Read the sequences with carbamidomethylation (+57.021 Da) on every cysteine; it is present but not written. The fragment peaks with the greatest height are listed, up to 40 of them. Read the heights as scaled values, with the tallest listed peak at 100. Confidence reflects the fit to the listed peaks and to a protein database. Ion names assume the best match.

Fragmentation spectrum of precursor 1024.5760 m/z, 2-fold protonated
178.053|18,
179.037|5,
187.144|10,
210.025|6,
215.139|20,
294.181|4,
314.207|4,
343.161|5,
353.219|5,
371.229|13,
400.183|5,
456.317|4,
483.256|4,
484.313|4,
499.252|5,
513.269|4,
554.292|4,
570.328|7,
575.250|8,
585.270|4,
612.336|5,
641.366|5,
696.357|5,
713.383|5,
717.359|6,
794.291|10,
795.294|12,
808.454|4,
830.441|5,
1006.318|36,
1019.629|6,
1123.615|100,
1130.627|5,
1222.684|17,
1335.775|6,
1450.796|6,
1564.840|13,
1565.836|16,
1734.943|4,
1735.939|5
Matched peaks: 187.144 a2, 215.139 b2, 294.181 y2, 314.207 b3, 343.161 int(IND), 353.219 b4-H2O, 371.229 b4, 400.183 int(GIND), 456.317 a5, 483.256 int(PASNL), 484.313 b5, 554.292 int(PASNLA), 570.328 y4, 641.366 y5, 696.357 b7-NH3, 713.383 b7, 808.454 b8-H2O, 1123.615 y10, 1222.684 y11, 1335.775 y12, 1450.796 y13, 1564.840 y14, 1565.836 y14 iso1, 1734.943 y16, 1735.939 y16 iso1
Peptide: TLVGINDLVPASNLAYLFK - confident, 99%
Mods: none | Mass error: +1.0 ppm | Matched intensity: 67% | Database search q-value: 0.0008 | Source protein: Glyceraldehyde-3-phosphate dehydrogenase 1 (gap1, P49433) | Position in protein: 27-45 | Species: Synechocystis sp. | Precursor neutral mass: 2047.137 Da | Order not shown by the fragments: T1-L2, P10-L14, Y16-L17, F18-K19

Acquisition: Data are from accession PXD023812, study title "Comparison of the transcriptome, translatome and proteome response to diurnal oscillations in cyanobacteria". Biological source: Synechocystis sp. PCC 6803 substr. GT-I. Recorded for this sample: strain: PCC 6803 substrain GT-I; material: cells; medium: BG-11; setting: turbidostat photobioreactor, artificial day-night light regime, 7% CO2. The protein sample was treated with trypsin for digestion. Precursors were fragmented using HCD; instrument: Q Exactive HF.